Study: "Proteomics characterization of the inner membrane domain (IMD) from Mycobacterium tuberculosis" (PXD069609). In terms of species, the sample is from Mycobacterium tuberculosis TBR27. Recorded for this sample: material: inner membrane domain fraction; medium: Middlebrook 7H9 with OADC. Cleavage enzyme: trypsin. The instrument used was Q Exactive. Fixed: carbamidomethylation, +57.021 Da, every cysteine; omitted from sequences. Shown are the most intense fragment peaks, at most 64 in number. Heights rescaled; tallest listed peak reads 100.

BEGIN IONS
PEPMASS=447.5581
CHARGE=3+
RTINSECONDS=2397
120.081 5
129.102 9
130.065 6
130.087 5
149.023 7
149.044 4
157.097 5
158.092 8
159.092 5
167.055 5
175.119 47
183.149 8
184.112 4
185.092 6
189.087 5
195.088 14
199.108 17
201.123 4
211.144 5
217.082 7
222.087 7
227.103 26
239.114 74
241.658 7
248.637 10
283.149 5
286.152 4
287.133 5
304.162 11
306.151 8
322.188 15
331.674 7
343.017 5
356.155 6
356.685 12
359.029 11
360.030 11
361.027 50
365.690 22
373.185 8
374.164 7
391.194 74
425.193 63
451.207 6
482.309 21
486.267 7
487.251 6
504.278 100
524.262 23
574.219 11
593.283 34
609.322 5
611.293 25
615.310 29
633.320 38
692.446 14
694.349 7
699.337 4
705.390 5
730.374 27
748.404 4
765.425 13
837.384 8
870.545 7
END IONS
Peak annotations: internal SP-CO (157.097), y(1)-NH3 (158.092), W immonium (159.092), y(1) (175.119), internal SP (185.092), internal SE-CO (189.087), internal PE-CO (199.108), internal LS (201.123), internal SE (217.082), internal PE (227.103), b(2) (239.114), y(2)-H2O (286.152), y(2)-NH3 (287.133), y(2) (304.162), b(5)^2+ (306.151), y(6)-H2O^2+ (356.685), y(6)^2+ (365.690), y(3)-H2O (373.185), y(3)-NH3 (374.164), y(3) (391.194), b(3) (425.193), y(4)-H2O (486.267), y(4)-NH3 (487.251), y(4) (504.278), b(4) (524.262), b(5)-H2O (593.283), b(5) (611.293), y(5)-H2O (615.310), y(5) (633.320), y(6) (730.374), b(7) (837.384)
Top hit: THWVSPELSER
Certainty: confident
Elemental formula: C59H89N17O19
Backbone bonds with an ion: 9 of 10
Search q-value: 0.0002